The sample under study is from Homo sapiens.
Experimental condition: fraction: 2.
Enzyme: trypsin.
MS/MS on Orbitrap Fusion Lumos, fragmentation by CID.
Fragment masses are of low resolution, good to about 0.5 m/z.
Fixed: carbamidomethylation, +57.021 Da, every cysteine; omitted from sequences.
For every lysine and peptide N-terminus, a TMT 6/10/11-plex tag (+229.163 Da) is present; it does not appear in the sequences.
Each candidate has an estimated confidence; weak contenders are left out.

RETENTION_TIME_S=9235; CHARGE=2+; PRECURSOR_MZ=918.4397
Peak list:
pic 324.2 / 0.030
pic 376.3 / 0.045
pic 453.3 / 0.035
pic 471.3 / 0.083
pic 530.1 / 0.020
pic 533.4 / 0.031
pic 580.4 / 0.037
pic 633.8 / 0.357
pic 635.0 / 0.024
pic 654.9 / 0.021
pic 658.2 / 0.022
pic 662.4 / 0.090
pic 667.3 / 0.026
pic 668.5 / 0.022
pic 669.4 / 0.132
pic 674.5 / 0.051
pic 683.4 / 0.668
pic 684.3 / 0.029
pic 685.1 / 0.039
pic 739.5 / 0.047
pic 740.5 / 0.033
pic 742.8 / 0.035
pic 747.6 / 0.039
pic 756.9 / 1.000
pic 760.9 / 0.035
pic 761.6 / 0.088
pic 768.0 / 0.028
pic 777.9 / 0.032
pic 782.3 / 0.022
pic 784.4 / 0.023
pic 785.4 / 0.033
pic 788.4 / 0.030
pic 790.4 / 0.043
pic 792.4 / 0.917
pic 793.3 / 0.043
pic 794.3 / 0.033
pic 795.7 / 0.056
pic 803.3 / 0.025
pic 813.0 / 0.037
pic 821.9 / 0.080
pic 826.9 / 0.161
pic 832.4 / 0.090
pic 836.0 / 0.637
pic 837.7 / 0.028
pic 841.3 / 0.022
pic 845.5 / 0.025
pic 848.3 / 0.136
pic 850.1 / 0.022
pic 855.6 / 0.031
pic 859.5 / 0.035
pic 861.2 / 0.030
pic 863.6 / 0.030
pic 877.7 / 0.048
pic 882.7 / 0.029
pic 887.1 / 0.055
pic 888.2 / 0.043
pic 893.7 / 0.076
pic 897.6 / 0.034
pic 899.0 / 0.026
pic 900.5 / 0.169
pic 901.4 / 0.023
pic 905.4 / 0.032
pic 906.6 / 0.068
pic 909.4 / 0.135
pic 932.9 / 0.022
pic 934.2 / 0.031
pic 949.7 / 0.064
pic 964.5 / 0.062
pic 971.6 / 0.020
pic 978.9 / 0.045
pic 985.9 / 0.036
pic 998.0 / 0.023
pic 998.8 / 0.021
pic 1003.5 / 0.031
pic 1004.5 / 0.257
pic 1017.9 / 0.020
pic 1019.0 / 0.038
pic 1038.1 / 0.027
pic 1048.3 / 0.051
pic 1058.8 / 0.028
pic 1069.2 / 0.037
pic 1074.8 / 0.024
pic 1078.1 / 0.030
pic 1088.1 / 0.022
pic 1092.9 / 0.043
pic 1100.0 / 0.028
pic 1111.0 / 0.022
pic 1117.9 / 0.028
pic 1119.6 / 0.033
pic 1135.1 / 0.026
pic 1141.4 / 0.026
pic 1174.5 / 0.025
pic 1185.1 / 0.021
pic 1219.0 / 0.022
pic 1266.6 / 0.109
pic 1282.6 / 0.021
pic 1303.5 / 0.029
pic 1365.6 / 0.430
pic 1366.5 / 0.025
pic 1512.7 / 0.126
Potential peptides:
* FGVEQDVDM[Oxidation]VFASF (firm, 99%)
Modified residues: oxidation on M9
Chemical formula: C81[13C]4H123N16[15N]O26S
Theoretical neutral mass: 1834.8650 Da
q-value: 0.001
Protein: Pyruvate kinase PKM (PKM, P14618)
Protein positions: 231-244
Species: Homo sapiens
Specificity: one end was not made by the enzyme
Fragment matches: y3 at 324.2, y4-H2O at 453.3, y4 at 471.3, b3 at 533.4, b4 at 662.4, b5 at 790.4, y7 at 832.4, prec-H2O 2+ at 909.4, b7 at 1004.5, b8 at 1119.6, y10 at 1174.5, b9 at 1266.6, y11 at 1303.5, b10 at 1365.6, b10 iso1 at 1366.5, b11 at 1512.7